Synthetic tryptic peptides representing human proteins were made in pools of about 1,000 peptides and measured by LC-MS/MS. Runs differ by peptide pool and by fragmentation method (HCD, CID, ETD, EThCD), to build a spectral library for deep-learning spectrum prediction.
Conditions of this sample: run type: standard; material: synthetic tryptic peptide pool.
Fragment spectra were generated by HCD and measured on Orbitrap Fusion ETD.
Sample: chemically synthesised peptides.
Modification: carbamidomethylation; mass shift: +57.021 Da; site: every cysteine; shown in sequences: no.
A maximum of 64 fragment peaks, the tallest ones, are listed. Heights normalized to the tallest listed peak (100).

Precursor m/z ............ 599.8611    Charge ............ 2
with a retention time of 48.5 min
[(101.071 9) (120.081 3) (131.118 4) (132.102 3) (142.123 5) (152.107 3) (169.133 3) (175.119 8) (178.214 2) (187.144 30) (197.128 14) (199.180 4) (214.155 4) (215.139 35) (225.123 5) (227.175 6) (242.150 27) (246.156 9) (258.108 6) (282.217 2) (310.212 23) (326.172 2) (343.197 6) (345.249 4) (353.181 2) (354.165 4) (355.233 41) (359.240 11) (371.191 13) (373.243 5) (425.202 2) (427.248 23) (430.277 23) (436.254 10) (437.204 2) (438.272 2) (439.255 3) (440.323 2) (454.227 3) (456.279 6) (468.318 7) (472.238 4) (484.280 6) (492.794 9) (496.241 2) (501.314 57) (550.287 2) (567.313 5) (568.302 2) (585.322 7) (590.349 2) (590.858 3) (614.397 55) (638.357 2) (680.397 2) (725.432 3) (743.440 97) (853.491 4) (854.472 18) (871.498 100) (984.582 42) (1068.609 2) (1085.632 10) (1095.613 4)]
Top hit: LTIQEIAALAR, high
Modified residues: none | Measured neutral mass: 1197.708 Da | Cleavage: one end was not made by the enzyme
Peak annotations:
[(101.071 9)[immonium Q] (120.081 3)[?] (131.118 4)[?] (132.102 3)[?] (142.123 5)[?] (152.107 3)[?] (169.133 3)[?] (175.119 8)[y1] (178.214 2)[?] (187.144 30)[a2] (197.128 14)[b2-H2O] (199.180 4)[?] (214.155 4)[int IQ-CO] (215.139 35)[b2] (225.123 5)[?] (227.175 6)[?] (242.150 27)[int IQ] (246.156 9)[y2] (258.108 6)[int QE] (282.217 2)[?] (310.212 23)[b3-H2O] (326.172 2)[?] (343.197 6)[int TIQ] (345.249 4)[?] (353.181 2)[int IQE-H2O] (354.165 4)[?] (355.233 41)[?] (359.240 11)[y3] (371.191 13)[int IQE] (373.243 5)[?] (425.202 2)[?] (427.248 23)[y8-H2O^2] (430.277 23)[y4] (436.254 10)[y8^2] (437.204 2)[?] (438.272 2)[b4-H2O] (439.255 3)[b4-NH3] (440.323 2)[?] (454.227 3)[?] (456.279 6)[b4] (468.318 7)[?] (472.238 4)[int TIQE] (484.280 6)[int IQEI] (492.794 9)[y9^2] (496.241 2)[?] (501.314 57)[y5] (550.287 2)[?] (567.313 5)[b5-H2O] (568.302 2)[b5-NH3] (585.322 7)[b5] (590.349 2)[?] (590.858 3)[precursor-H2O^2] (614.397 55)[y6] (638.357 2)[?] (680.397 2)[b6-H2O] (725.432 3)[y7-H2O] (743.440 97)[y7] (853.491 4)[y8-H2O] (854.472 18)[y8-NH3] (871.498 100)[y8] (984.582 42)[y9] (1068.609 2)[y10-NH3] (1085.632 10)[y10] (1095.613 4)[?]]